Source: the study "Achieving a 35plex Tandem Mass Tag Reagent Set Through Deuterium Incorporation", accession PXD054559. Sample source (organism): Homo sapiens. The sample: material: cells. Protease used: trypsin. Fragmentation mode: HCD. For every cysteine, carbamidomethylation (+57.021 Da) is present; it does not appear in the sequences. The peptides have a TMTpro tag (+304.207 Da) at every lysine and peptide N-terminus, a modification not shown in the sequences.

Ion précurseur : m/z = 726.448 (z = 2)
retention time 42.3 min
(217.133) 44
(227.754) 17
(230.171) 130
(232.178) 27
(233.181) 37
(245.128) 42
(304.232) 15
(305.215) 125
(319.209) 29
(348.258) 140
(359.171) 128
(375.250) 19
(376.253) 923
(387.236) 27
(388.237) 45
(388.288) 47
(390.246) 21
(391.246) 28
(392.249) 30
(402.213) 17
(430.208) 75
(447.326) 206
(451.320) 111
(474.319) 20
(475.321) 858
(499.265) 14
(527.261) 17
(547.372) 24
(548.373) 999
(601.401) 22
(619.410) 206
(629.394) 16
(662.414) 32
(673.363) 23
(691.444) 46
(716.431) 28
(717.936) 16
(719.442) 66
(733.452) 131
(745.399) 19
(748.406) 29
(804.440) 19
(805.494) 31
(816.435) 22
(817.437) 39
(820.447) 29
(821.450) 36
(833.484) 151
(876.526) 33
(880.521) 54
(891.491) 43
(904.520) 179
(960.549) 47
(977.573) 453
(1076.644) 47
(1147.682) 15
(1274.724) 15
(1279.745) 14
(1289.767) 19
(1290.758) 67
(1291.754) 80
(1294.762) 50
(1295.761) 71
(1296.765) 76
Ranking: {"AVPFNAPK": 0.99}
Monoisotopic mass: 1450.8793 Da; Order not fixed by the main ion series: none
Peak assignments:
(217.133) 44 <PF-CO internal>
(227.754) 17 <unknown>
(230.171) 130 <unknown>
(232.178) 27 <unknown>
(233.181) 37 <unknown>
(245.128) 42 <PF internal>
(304.232) 15 <unknown>
(305.215) 125 <cleaved tag>
(319.209) 29 <unknown>
(348.258) 140 <a1>
(359.171) 128 <PFN internal>
(375.250) 19 <unknown>
(376.253) 923 <b1>
(387.236) 27 <unknown>
(388.237) 45 <unknown>
(388.288) 47 <unknown>
(390.246) 21 <unknown>
(391.246) 28 <unknown>
(392.249) 30 <unknown>
(402.213) 17 <unknown>
(430.208) 75 <PFNA internal>
(447.326) 206 <a2>
(451.320) 111 <y1>
(474.319) 20 <unknown>
(475.321) 858 <b2>
(499.265) 14 <unknown>
(527.261) 17 <PFNAP internal>
(547.372) 24 <unknown>
(548.373) 999 <y2>
(601.401) 22 <y3-H2O>
(619.410) 206 <y3>
(629.394) 16 <unknown>
(662.414) 32 <unknown>
(673.363) 23 <unknown>
(691.444) 46 <a4>
(716.431) 28 <y4-NH3>
(717.936) 16 <p-NH3++>
(719.442) 66 <b4>
(733.452) 131 <y4>
(745.399) 19 <unknown>
(748.406) 29 <unknown>
(804.440) 19 <unknown>
(805.494) 31 <a5>
(816.435) 22 <unknown>
(817.437) 39 <unknown>
(820.447) 29 <unknown>
(821.450) 36 <unknown>
(833.484) 151 <b5>
(876.526) 33 <a6>
(880.521) 54 <y5>
(891.491) 43 <unknown>
(904.520) 179 <b6>
(960.549) 47 <y6-NH3>
(977.573) 453 <y6>
(1076.644) 47 <y7>
(1147.682) 15 <unknown>
(1274.724) 15 <unknown>
(1279.745) 14 <unknown>
(1289.767) 19 <unknown>
(1290.758) 67 <unknown>
(1291.754) 80 <unknown>
(1294.762) 50 <unknown>
(1295.761) 71 <unknown>
(1296.765) 76 <unknown>